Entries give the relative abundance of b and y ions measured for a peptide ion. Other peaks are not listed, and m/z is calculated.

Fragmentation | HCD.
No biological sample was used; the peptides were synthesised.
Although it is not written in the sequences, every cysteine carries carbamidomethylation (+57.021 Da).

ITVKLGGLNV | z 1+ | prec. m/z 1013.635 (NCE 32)
215.1390/2377 (b2), 232.1292/741 (y2), 314.2074/486 (b3)
442.3024/3501 (b4), 459.2562/285 (y5), 555.3865/10000 (b5)
572.3402/1975 (y6), 612.4079/3162 (b6), 669.4294/2959 (b7)
700.4352/6655 (y7), 782.5134/4387 (b8), 799.5036/1907 (y8)
896.5564/2281 (b9), 900.5513/947 (y9)

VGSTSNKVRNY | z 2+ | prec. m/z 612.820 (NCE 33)
157.0972/2292 (b2), 182.0812/178 (y1), 244.1292/990 (b3)
296.1241/395 (y2), 397.2194/277 (y6(2+)), 440.7354/1248 (y7(2+))
452.2252/3086 (y3), 465.2618/978 (b9(2+)), 491.2592/2881 (y8(2+))
522.2833/1488 (b10(2+)), 534.7753/4868 (y9(2+)), 546.2518/284 (b6)
551.2936/3960 (y4), 563.2860/10000 (y10(2+)), 674.3468/550 (b7)
679.3886/2184 (y5), 773.4152/626 (b8), 793.4315/3447 (y6)
880.4636/5288 (y7), 929.5163/319 (b9), 981.5112/2134 (y8)
1068.5432/1730 (y9), 1125.5647/1752 (y10)

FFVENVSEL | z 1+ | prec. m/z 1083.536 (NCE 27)
295.1441/5791 (b2), 348.1765/1708 (y3), 394.2125/3809 (b3)
447.2449/265 (y4), 523.2551/3289 (b4), 561.2878/1462 (y5)
637.2980/6265 (b5), 690.3304/653 (y6), 736.3665/10000 (b6)
823.3985/1372 (b7), 952.4411/1418 (b8)